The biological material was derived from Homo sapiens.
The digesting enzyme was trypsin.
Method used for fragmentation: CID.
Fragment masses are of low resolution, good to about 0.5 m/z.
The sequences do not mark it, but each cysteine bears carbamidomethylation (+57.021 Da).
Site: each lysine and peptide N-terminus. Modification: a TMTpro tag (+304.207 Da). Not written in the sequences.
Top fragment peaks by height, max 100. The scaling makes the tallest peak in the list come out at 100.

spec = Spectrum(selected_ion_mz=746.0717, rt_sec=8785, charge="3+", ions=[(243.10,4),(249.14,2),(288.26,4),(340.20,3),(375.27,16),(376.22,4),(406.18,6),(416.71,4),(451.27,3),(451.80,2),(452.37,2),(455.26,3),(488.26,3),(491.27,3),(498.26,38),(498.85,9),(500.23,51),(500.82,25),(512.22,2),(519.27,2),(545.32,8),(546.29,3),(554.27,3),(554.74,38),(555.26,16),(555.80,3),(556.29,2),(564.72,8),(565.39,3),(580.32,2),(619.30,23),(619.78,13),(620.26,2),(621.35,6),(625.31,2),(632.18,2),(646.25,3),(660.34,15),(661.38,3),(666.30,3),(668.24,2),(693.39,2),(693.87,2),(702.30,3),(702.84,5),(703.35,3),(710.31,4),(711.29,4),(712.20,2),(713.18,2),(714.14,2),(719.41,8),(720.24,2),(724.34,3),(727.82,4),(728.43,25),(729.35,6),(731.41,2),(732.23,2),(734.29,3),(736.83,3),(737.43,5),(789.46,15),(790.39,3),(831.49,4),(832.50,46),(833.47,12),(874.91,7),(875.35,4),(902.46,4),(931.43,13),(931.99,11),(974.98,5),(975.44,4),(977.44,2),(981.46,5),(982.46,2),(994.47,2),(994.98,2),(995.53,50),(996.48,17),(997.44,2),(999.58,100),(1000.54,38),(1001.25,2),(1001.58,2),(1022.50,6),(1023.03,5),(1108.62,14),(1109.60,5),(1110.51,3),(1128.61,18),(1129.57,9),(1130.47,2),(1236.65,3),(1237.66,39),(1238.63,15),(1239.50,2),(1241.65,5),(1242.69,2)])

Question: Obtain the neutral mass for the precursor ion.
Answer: It is 2235.193 Da, since (m/z − 1.00728) × 3 gives that value.

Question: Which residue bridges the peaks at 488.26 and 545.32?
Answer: The residue mass of glycine (G) is 57.02, which matches the gap of 57.06.

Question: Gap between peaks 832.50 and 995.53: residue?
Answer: Measured gap 163.03 versus residue mass 163.06: a match to tyrosine (Y).

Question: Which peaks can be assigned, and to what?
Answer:
288.26	y2 +LR
375.27	y3 +S
488.26	y4 +L
545.32	y5 +G
660.34	y6 +D
789.46	y7 +E
902.46	y8 +L
999.58	y9 +P
500.23	y9++
1128.61	y10 +E
564.72	y10++
1241.65	y11 +L
621.35	y11++
702.84	y12++ +Y
719.41	b4
832.50	b5 +L
995.53	b6 +Y
498.26	b6++
1108.62	b7 +L
554.74	b7++
1237.66	b8 +E
619.30	b8++
931.43	b14++
376.22	y3 isotope
546.29	y5 isotope
661.38	y6 isotope
720.24	b4 isotope
790.39	y7 isotope
833.47	b5 isotope
996.48	b6 isotope
1000.54	y9 isotope
1109.60	b7 isotope
1129.57	y10 isotope
1238.63	b8 isotope
1242.69	y11 isotope

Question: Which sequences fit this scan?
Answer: IGDELYLEPLEDGLSLR
How sure: 99%

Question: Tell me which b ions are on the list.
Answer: b4, b5, b6, b7, b8 and b14.

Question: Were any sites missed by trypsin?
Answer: No site was missed.